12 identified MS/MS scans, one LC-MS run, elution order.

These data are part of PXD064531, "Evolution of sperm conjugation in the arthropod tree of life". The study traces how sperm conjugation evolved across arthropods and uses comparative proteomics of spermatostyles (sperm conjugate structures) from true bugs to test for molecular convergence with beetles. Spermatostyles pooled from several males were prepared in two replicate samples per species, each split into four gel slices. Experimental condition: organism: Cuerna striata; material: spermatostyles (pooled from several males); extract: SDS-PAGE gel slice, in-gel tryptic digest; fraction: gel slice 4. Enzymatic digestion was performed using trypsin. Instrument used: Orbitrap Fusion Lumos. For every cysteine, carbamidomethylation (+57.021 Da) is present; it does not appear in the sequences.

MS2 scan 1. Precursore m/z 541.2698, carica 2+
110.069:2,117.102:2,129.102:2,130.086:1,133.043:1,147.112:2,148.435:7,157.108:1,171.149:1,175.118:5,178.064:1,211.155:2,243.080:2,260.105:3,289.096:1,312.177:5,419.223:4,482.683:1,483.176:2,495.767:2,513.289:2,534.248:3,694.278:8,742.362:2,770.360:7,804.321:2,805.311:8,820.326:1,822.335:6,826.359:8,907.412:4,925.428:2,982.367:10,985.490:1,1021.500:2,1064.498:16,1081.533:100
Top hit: RVPCQEHR - probable
Explained peaks: 110.069 (immonium H) | 133.043 (immonium C(cam)) | 157.108 (y(1)-H2O) | 175.118 (y(1)) | 312.177 (y(2)) | 742.362 (a(6)) | 770.360 (b(6)) | 826.359 (y(6)) | 907.412 (b(7)) | 925.428 (y(7)) | 1081.533 (prec)
Likely co-fragmented peptide: VCQCDGGGTK, charge 2, m/z 541.22; its peaks: 147.112 (y(1)) | 260.105 (b(2)) | 419.223 (y(5)) | 534.248 (y(6)) | 694.278 (y(7)) | 822.335 (y(8)) | 982.367 (y(9))

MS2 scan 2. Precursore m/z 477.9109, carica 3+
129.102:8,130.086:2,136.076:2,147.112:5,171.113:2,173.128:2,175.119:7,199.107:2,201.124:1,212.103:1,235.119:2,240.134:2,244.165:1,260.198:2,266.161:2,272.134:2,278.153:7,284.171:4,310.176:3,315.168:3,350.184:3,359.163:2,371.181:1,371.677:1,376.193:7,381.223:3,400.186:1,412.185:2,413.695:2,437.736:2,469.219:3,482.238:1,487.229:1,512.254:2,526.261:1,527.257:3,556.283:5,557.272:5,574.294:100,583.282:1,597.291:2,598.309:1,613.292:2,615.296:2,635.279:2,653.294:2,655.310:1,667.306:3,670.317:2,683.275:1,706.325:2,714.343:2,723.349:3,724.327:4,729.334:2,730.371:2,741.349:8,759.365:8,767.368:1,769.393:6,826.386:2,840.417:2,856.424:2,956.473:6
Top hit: QKDTAASGVPTSNR - probable
Explained peaks: 171.113 (int(PT-CO)) | 175.119 (y(1)) | 199.107 (int(PT)) | 240.134 (b(2)-NH3) | 272.134 (y(2)-NH3) | 315.168 (int(ASGV)) | 359.163 (y(3)-NH3) | 371.181 (b(8)-H2O++) | 376.193 (y(3)) | 526.261 (b(5)-H2O) | 556.283 (y(5)-H2O) | 557.272 (y(5)-NH3) | 574.294 (y(5)) | 741.349 (b(8)-H2O) | 759.365 (b(8)) | 840.417 (b(9)-H2O)

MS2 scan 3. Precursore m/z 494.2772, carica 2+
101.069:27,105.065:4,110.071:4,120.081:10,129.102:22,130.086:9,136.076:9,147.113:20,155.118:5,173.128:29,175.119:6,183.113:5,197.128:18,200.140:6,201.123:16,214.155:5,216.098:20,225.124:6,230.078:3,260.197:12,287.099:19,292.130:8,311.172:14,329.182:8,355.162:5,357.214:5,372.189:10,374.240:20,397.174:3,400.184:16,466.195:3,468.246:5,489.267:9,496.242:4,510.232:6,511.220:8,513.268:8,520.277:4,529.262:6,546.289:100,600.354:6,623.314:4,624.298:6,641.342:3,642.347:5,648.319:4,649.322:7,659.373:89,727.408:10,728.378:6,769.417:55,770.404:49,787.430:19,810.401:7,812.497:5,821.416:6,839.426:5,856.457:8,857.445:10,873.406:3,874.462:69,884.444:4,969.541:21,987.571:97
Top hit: LSQLGDNIK - confident
Explained peaks: 129.102 (y(1)-H2O) | 130.086 (y(1)-NH3) | 147.113 (y(1)) | 173.128 (a(2)) | 183.113 (b(2)-H2O) | 201.123 (b(2)) | 216.098 (int(SQ)) | 230.078 (int(DN)) | 260.197 (y(2)) | 287.099 (int(GDN)) | 311.172 (b(3)-H2O) | 329.182 (b(3)) | 357.214 (y(3)-NH3) | 374.240 (y(3)) | 400.184 (int(LGDN)) | 489.267 (y(4)) | 529.262 (y(5)-NH3) | 546.289 (y(5)) | 642.347 (y(6)-NH3) | 659.373 (y(6)) | 769.417 (y(7)-H2O) | 770.404 (y(7)-NH3) | 787.430 (y(7)) | 856.457 (y(8)-H2O) | 857.445 (y(8)-NH3) | 874.462 (y(8))

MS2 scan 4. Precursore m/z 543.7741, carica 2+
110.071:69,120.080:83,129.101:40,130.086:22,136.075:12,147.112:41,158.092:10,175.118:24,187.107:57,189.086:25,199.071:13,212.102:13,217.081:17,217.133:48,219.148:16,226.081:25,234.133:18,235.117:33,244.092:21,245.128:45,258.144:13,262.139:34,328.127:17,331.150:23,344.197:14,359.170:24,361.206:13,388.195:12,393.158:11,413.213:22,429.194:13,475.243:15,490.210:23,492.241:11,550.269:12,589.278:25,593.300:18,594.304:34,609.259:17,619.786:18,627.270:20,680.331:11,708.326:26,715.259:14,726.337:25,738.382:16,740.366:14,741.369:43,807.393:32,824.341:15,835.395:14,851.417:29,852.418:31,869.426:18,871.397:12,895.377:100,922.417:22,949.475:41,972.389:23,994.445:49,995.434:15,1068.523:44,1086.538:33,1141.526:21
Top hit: HPNFMVVDK - confident
Explained peaks: 110.071 (immonium H) | 120.080 (immonium F) | 129.101 (y(1)-H2O) | 130.086 (y(1)-NH3) | 147.112 (y(1)) | 235.117 (b(2)) | 262.139 (y(2)) | 331.150 (b(3)-H2O) | 359.170 (int(PNF)) | 361.206 (y(3)) | 393.158 (int(NFM)) | 475.243 (y(8)++) | 490.210 (int(PNFM)) | 589.278 (int(PNFMV)) | 609.259 (b(5)-H2O) | 627.270 (b(5)) | 708.326 (b(6)-H2O) | 726.337 (b(6)) | 738.382 (y(6)) | 807.393 (b(7)-H2O) | 835.395 (y(7)-NH3) | 852.418 (y(7)) | 922.417 (b(8)-H2O) | 949.475 (y(8)) | 1086.538 (prec)

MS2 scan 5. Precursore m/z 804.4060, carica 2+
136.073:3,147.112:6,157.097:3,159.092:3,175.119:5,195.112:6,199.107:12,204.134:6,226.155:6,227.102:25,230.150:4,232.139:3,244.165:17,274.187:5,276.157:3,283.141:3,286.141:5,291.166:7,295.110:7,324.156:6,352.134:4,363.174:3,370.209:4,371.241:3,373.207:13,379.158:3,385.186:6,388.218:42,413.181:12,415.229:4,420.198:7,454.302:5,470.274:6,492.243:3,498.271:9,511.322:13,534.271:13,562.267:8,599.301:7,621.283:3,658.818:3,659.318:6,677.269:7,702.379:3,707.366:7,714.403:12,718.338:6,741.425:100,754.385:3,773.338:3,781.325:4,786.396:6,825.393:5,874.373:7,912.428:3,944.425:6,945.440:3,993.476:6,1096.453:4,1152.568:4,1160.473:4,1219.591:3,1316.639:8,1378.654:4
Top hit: TKPEWYTNTVPSGK - confident
Explained peaks: 136.073 (immonium Y) | 147.112 (y(1)) | 159.092 (immonium W) | 204.134 (y(2)) | 230.150 (b(2)) | 291.166 (y(3)) | 370.209 (y(4)-H2O) | 388.218 (y(4)) | 702.379 (y(7)) | 786.396 (y(8)-NH3) | 1152.568 (y(10)) | 1378.654 (y(12))

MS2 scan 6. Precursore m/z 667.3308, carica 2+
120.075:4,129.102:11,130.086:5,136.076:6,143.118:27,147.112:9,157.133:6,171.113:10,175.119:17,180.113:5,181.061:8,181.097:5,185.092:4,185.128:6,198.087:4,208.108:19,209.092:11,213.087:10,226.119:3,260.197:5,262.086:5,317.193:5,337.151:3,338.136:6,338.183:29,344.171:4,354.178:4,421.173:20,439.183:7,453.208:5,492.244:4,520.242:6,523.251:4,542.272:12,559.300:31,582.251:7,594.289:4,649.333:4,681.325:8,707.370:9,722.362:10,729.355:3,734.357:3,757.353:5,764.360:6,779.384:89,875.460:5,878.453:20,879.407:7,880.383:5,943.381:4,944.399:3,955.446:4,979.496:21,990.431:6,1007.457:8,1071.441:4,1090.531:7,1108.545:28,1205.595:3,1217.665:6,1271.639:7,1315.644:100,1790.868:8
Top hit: QPETVGYPTWR - confident
Explained peaks: 136.076 (immonium Y) | 175.119 (y(1)) | 208.108 (b(2)-H2O) | 209.092 (b(2)-NH3) | 226.119 (b(2)) | 337.151 (b(3)-H2O) | 338.136 (b(3)-NH3) | 344.171 (y(2)-NH3) | 439.183 (b(4)-NH3) | 542.272 (y(4)-NH3) | 559.300 (y(4)) | 594.289 (b(6)-H2O) | 722.362 (y(5)) | 757.353 (b(7)-H2O) | 779.384 (y(6)) | 878.453 (y(7)) | 955.446 (b(9)-H2O) | 979.496 (y(8)) | 1090.531 (y(9)-H2O) | 1108.545 (y(9)) | 1205.595 (y(10))
Likely co-fragmented peptide: NM(ox)QDM(ox)VEDYR, charge 2, m/z 666.76; its peaks: 262.086 (b(2)) | 338.183 (y(2)) | 453.208 (y(3)) | 582.251 (y(4)) | 681.325 (y(5)) | 943.381 (y(7)) | 1071.441 (y(8))

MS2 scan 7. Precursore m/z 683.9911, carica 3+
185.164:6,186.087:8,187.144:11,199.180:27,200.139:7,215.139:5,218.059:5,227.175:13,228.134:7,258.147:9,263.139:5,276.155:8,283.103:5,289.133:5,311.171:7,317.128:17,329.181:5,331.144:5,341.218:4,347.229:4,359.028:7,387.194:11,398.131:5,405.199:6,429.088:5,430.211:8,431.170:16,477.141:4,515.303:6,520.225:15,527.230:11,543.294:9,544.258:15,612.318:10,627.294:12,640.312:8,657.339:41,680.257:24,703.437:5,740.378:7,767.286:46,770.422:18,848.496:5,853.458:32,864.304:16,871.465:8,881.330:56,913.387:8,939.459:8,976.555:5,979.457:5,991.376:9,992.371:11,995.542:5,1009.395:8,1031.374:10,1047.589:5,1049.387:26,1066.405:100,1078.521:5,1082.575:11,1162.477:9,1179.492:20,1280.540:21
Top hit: ILCGVNITLGQNSCDEEK - confident
Explained peaks: 186.087 (int(GQ)) | 187.144 (int(IT-CO)) | 199.180 (a(2)) | 200.139 (int(NI-CO)) | 215.139 (int(IT)) | 218.059 (int(CG)) | 227.175 (b(2)) | 228.134 (int(NI)) | 258.147 (y(2)-H2O) | 276.155 (y(2)) | 311.171 (int(NIT-H2O)) | 317.128 (int(CGV)) | 329.181 (int(NIT)) | 331.144 (int(LCG)) | 405.199 (y(3)) | 430.211 (int(LCGV)) | 431.170 (int(CGVN)) | 477.141 (int(NSCD)) | 515.303 (a(5)) | 520.225 (y(4)) | 543.294 (b(5)) | 640.312 (b(6)-NH3) | 657.339 (b(6)) | 680.257 (y(5)) | 767.286 (y(6)) | 770.422 (b(7)) | 853.458 (b(8)-H2O) | 864.304 (y(7)-NH3) | 871.465 (b(8)) | 881.330 (y(7)) | 991.376 (y(8)-H2O) | 992.371 (y(8)-NH3) | 1009.395 (y(8)) | 1049.387 (y(9)-NH3) | 1066.405 (y(9)) | 1162.477 (y(10)-NH3) | 1179.492 (y(10)) | 1280.540 (y(11))

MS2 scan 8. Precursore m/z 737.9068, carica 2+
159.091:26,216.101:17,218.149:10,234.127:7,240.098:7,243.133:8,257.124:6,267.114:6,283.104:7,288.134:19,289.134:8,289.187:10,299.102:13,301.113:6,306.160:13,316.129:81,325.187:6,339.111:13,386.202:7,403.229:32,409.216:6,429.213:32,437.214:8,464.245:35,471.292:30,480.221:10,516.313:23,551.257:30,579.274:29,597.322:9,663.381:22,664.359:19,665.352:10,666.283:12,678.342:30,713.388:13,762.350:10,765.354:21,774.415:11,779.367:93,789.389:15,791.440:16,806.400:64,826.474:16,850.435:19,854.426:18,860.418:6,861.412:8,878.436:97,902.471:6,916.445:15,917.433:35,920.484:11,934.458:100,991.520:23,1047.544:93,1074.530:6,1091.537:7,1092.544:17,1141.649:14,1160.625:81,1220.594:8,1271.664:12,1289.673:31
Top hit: WFTTIINQPQVK - probable
Explained peaks: 159.091 (immonium W) | 306.160 (a(2)) | 471.292 (y(4)) | 713.388 (y(6)) | 826.474 (y(7)) | 1141.649 (y(10))
Likely co-fragmented peptide: LGEHNIDVLEGNEQFINAAK, charge 3, m/z 737.71; its peaks: 218.149 (y(2)) | 289.187 (y(3)) | 403.229 (y(4)) | 437.214 (b(4)) | 516.313 (y(5)) | 551.257 (b(5)) | 663.381 (y(6)) | 779.367 (b(7)) | 791.440 (y(7)) | 878.436 (b(8)) | 920.484 (y(8)) | 991.520 (b(9)) | 1220.594 (y(11))

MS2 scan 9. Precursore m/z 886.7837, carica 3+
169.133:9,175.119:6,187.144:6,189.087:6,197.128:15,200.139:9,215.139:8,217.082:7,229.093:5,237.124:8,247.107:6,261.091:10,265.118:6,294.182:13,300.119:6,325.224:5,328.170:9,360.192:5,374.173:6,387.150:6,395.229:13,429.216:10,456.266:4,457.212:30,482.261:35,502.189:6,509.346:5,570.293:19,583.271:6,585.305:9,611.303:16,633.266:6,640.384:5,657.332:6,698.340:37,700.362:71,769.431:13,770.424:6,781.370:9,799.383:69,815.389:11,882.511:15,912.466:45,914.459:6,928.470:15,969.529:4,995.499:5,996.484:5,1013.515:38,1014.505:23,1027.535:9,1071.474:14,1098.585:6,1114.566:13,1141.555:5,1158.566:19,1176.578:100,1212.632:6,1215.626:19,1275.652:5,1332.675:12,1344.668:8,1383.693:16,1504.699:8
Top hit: LAKPVMELSENNGVYTLTSESTFK - confident
Explained peaks: 187.144 (int(TL-CO)) | 189.087 (int(TS)) | 197.128 (b(4)-NH3++) | 200.139 (int(AK)) | 215.139 (int(TL)) | 217.082 (int(SE)) | 229.093 (int(NN)) | 237.124 (int(YT-CO)) | 247.107 (int(YT-H2O)) | 261.091 (int(ME)) | 265.118 (int(YT)) | 294.182 (y(2)) | 325.224 (int(KPV)) | 328.170 (int(PVM)) | 374.173 (int(MEL)) | 395.229 (y(3)) | 456.266 (int(KPVM)) | 457.212 (int(PVME)) | 482.261 (y(4)) | 509.346 (b(5)) | 570.293 (int(PVMEL)) | 611.303 (y(5)) | 640.384 (b(6)) | 698.340 (y(6)) | 769.431 (b(7)) | 781.370 (y(7)-H2O) | 799.383 (y(7)) | 882.511 (b(8)) | 912.466 (y(8)) | 995.499 (y(9)-H2O) | 996.484 (y(9)-NH3) | 1013.515 (y(9)) | 1098.585 (b(10)) | 1158.566 (y(10)-H2O) | 1176.578 (y(10)) | 1212.632 (b(11)) | 1275.652 (y(11)) | 1332.675 (y(12)) | 1383.693 (b(13))
Likely co-fragmented peptide: GLVCETSVLDPEEGIR, charge 2, m/z 887.44; its peaks: 175.119 (y(1)) | 700.362 (y(6)) | 815.389 (y(7)) | 928.470 (y(8)) | 1027.535 (y(9)) | 1215.626 (y(11)) | 1344.668 (y(12)) | 1504.699 (y(13))

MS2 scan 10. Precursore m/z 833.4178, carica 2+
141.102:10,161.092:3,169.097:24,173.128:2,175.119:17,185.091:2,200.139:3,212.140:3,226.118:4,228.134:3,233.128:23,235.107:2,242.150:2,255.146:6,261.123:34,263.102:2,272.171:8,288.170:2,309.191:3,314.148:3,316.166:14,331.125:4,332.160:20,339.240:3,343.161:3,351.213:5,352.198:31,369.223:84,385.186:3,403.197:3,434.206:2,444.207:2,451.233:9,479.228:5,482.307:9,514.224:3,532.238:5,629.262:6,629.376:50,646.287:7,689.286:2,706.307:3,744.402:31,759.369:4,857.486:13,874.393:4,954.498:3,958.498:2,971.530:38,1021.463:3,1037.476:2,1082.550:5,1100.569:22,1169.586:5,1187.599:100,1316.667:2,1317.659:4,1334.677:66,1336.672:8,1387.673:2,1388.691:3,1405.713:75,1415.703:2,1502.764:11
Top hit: YPAFSENIDFIPPR - confident
Explained peaks: 141.102 (int(PA-CO)) | 169.097 (int(PA)) | 175.119 (y(1)) | 200.139 (int(NI-CO)) | 228.134 (int(NI)) | 233.128 (a(2)) | 235.107 (int(FS)) | 255.146 (y(2)-NH3) | 261.123 (b(2)) | 263.102 (int(DF)) | 272.171 (y(2)) | 314.148 (b(3)-H2O) | 316.166 (int(PAF)) | 331.125 (int(SEN)) | 332.160 (b(3)) | 343.161 (int(NID)) | 351.213 (y(3)-H2O) | 352.198 (y(3)-NH3) | 369.223 (y(3)) | 403.197 (int(PAFS)) | 444.207 (int(SENI)) | 451.233 (a(4)) | 479.228 (b(4)) | 482.307 (y(4)) | 532.238 (int(PAFSE)) | 629.376 (y(5)) | 744.402 (y(6)) | 857.486 (y(7)) | 954.498 (y(8)-NH3) | 971.530 (y(8)) | 1100.569 (y(9)) | 1169.586 (y(10)-H2O) | 1187.599 (y(10)) | 1316.667 (y(11)-H2O) | 1334.677 (y(11)) | 1388.691 (y(12)-NH3) | 1405.713 (y(12)) | 1502.764 (y(13))

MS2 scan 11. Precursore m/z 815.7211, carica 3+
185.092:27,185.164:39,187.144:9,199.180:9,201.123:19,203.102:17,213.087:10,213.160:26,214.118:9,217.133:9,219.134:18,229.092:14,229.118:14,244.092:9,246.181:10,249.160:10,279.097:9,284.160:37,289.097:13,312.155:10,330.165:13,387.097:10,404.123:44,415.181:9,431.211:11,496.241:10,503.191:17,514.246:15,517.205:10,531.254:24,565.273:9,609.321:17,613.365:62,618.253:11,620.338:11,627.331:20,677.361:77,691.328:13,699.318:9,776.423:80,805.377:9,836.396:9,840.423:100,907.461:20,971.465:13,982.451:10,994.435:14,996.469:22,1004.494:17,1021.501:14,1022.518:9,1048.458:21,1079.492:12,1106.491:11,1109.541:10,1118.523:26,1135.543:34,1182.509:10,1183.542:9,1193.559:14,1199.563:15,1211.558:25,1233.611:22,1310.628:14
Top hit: TTVETLCQDVVNNMYGGGM(ox)IVK - probable
Explained peaks: 185.092 (b(2)-H2O) | 203.102 (b(2)) | 246.181 (y(2)) | 284.160 (b(3)-H2O) | 312.155 (int(TVE-H2O)) | 330.165 (int(TVE)) | 404.123 (int(CQD)) | 431.211 (b(4)) | 503.191 (int(CQDV)) | 514.246 (b(5)-H2O) | 517.205 (int(LCQD)) | 613.365 (y(7)-CH4SO) | 620.338 (y(6)) | 627.331 (b(6)-H2O) | 677.361 (y(7)) | 776.423 (y(8)-CH4SO) | 805.377 (b(7)) | 840.423 (y(8)) | 971.465 (y(9)) | 1048.458 (b(9)) | 1182.509 (y(11)-NH3) | 1199.563 (y(11))

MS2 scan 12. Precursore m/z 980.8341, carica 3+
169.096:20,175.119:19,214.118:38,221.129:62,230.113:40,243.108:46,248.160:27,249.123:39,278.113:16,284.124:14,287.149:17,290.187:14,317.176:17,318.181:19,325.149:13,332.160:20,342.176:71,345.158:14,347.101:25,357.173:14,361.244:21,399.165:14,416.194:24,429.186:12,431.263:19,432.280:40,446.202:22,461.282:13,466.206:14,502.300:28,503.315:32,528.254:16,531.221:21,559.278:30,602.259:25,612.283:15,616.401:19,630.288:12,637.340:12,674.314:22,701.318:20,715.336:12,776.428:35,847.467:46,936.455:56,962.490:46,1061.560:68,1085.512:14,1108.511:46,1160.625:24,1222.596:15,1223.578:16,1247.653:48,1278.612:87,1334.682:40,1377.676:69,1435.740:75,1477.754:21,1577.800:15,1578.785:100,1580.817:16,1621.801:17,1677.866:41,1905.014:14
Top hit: TFTQLDPAYNLVTVVGLGDNNAGYNKR - probable
Explained peaks: 175.119 (y(1)) | 221.129 (a(2)) | 243.108 (int(NAG)) | 249.123 (b(2)) | 284.124 (int(DPA)) | 332.160 (b(3)-H2O) | 357.173 (int(QLD)) | 446.202 (int(PAYN)) | 637.340 (y(5)) | 936.455 (y(8)) | 1108.511 (y(10)) | 1278.612 (y(12)) | 1377.676 (y(13)) | 1577.800 (y(15))